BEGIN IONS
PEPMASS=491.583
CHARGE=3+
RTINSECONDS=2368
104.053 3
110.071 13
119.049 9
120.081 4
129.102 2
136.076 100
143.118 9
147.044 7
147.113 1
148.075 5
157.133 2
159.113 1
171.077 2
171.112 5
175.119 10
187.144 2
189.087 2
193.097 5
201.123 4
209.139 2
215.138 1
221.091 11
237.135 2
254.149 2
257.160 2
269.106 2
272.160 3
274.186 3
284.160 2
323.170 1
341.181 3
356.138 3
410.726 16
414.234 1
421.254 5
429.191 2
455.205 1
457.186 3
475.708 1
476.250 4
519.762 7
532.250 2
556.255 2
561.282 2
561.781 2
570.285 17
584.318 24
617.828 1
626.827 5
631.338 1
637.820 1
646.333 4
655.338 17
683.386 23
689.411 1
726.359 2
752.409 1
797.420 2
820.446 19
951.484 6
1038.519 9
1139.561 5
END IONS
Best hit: YGLTSMHVYFVR 0.99
Modified residues: none
Calculated monoisotopic mass: 1471.7282 Da
Intensity explained: 87%
Bonds covered: 11 of 11
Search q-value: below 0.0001
Protein match: Uncharacterized protein (NEZAVI_LOCUS6971, A0A9P0H836)
Residues: 286-297
Species: Nezara viridula
Order not fixed by the main ion series: none
Fragment annotation:
imm(M) 104.053
imm(H) 110.071
imm(F) 120.081
imm(Y) 136.076
internal GL-CO 143.118
internal TS-H2O 171.077
internal GL 171.112
y1+ 175.119
internal LT-CO 187.144
internal TS 189.087
a2+ 193.097
internal HV-CO 209.139
internal LT 215.138
b2+ 221.091
internal HV 237.135
internal GLT-H2O 254.149
y2-NH3+ 257.160
internal MH 269.106
internal GLT 272.160
y2+ 274.186
internal SMH 356.138
y6++ 410.726
y3+ 421.254
internal SMHV 455.205
internal TSMH 457.186
y7++ 476.250
y8++ 519.762
y9-H2O++ 561.282
y9-H2O++ isotope 561.781
y9++ 570.285
y4+ 584.318
y10-H2O++ 617.828
y10++ 626.827
y11-H2O++ 646.333
y11++ 655.338
y5+ 683.386
y6+ 820.446
y7+ 951.484
y8+ 1038.519
y9+ 1139.561

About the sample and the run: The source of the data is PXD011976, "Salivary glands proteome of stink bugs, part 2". The sample was sourced from Nezara viridula. Salivary gland proteomes of two phytophagous stink bugs, the invasive brown marmorated stink bug and the native southern green stink bug, were characterised by LC-MS/MS to compare salivary protein functions relevant to plant-insect interactions. This part of the dataset holds the southern green stink bug sample. Digested with trypsin. These spectra were measured on Q Exactive Plus.